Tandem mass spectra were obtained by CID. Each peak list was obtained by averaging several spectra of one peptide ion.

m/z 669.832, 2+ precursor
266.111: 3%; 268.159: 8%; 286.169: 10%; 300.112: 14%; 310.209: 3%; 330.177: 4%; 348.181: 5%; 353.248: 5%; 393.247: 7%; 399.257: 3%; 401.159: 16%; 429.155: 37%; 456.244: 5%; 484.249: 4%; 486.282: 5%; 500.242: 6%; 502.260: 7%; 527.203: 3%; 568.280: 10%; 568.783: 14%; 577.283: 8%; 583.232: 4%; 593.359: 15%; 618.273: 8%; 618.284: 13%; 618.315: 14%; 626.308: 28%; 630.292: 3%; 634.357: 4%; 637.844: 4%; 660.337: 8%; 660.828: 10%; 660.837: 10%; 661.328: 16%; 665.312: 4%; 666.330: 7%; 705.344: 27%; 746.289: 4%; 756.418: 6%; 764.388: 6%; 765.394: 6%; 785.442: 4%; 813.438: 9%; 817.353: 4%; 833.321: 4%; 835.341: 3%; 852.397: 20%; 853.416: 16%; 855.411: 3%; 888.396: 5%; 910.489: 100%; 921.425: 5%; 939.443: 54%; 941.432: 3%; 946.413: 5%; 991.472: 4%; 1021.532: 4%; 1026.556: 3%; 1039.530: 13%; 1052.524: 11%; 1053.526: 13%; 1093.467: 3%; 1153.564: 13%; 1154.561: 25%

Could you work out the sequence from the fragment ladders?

Precursor m/z = 669.832, charge = 2+, neutral mass = 1337.649 Da.

y ions read from the C-terminal end; the starting point is water plus a proton (19.018):
y ion 393.247: +374.229 = a stretch of undetermined residues
y ion 593.359: +200.112 = a gap consistent with L/I + S, or T + V
y ion 756.418: +163.059 = Y
y ion 813.438: +57.020 = G
y ion 910.489: +97.051 = P
y ion 1039.530: +129.041 = E
y ion 1154.561: +115.031 = D
Interval from the last y ion to the full peptide (MH+): 184.10 = a gap consistent with P + S

The b ladder begins at 1.007 (a proton) and is read from the N-terminus:
b ion 300.112: +299.105 = a stretch of undetermined residues
b ion 429.155: +129.043 = E
b ion 583.232: +154.077 = a gap consistent with G + P
b ion 746.289: +163.057 = Y
b ion 833.321: +87.032 = S
b ion 946.413: +113.092 = L/I
b ion 1093.467: +147.054 = F
(MH+ - H2O) less the final b ion: 227.18 = a gap consistent with K + V

Reading, N- to C-terminus: [184.10]DEPGYSLF[227.18] (unresolved stretches are given as masses). Each L may be isoleucine.

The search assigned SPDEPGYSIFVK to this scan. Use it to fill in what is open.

184.10: SP, 184.085 by calculation
227.18: VK, 227.163 by calculation
Total: 1337.650 Da calculated, 1337.649 Da from the precursor.

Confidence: near certain, 99%
Labelled peaks:
| m/z | ion |
|---|---|
| 393.247 | y3 |
| 593.359 | y5 |
| 756.418 | y6 |
| 813.438 | y7 |
| 910.489 | y8 |
| 1039.530 | y9 |
| 1154.561 | y10 |
| 626.308 | y11^2 |
| 300.112 | b3 |
| 429.155 | b4 |
| 583.232 | b6 |
| 746.289 | b7 |
| 833.321 | b8 |
| 946.413 | b9 |
| 1093.467 | b10 |
| 1021.532 | y9-18 |
| 568.783 | y10-18^2 |
| 401.159 | a4 |
| 660.828 | precursor-18^2 |
| 330.177 | SIF-18 internal |
| 348.181 | SIF internal |
| 665.312 | PGYSIF internal |
| 661.328 | precursor-18^2 13C |